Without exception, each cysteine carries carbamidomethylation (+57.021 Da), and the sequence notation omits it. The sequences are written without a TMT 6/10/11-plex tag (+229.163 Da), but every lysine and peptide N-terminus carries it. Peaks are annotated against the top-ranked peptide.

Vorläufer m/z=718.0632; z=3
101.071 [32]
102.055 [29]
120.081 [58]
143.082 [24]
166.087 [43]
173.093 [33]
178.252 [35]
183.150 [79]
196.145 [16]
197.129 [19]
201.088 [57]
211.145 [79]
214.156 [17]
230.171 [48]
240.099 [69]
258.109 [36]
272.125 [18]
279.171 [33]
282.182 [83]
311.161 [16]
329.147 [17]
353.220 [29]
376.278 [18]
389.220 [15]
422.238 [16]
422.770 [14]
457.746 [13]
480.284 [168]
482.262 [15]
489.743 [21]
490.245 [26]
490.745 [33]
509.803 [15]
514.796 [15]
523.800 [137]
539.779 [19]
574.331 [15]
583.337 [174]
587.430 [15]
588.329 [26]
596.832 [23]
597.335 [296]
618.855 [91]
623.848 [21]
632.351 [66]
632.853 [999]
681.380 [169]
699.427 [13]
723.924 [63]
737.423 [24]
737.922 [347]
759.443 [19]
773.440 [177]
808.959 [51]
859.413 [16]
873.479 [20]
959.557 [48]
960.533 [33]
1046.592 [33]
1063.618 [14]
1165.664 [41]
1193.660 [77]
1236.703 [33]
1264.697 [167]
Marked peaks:
y1 +F	166.087
y2 +L	279.171
b1 +K	587.430
b3++ +QE	422.770
b4 +D	959.557
b4++	480.284
b5 +S	1046.592
b5++	523.800
b6 +F	1193.660
b6++	597.335
b7 +A	1264.697
b7++	632.853
b8++ +P	681.380
b9++ +L	737.922
b10++ +A	773.440
b11++ +A	808.959
b12++ +E	873.479
y3-H2O	389.220
b5-H2O++	514.796
b6-H2O++	588.329
b7-H2O++	623.848
a6	1165.664
a7	1236.703
AA internal	143.082
AE-CO internal	173.093
PL-CO internal	183.150
AE internal	201.088
PL internal	211.145
QE-H2O internal	240.099
QE internal	258.109
AAE internal	272.125
APL internal	282.182
AEQ internal	329.147
APLA internal	353.220
PLAAE internal	482.262
immonium Q	101.071
immonium E	102.055
immonium F	120.081
whole tag	230.171
Rank 1: KQEDSFAPLAAEQLF (99%)
Modified residues: only the fixed ones
Precursor error: +2.8 ppm
Explained intensity: 82%
Protein: Chaperone protein HtpG (htpG, Q24VT7)

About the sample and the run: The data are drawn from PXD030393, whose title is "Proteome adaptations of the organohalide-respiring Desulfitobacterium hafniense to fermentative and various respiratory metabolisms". The sample derives from Desulfitobacterium hafniense DCB-2. Sample details: strain: DCB-2; material: cells; extract: OFF-Gel peptide fraction; fraction: 01. Protease for the digest: trypsin. Recorded with HCD fragmentation (instrument: Orbitrap Fusion Lumos).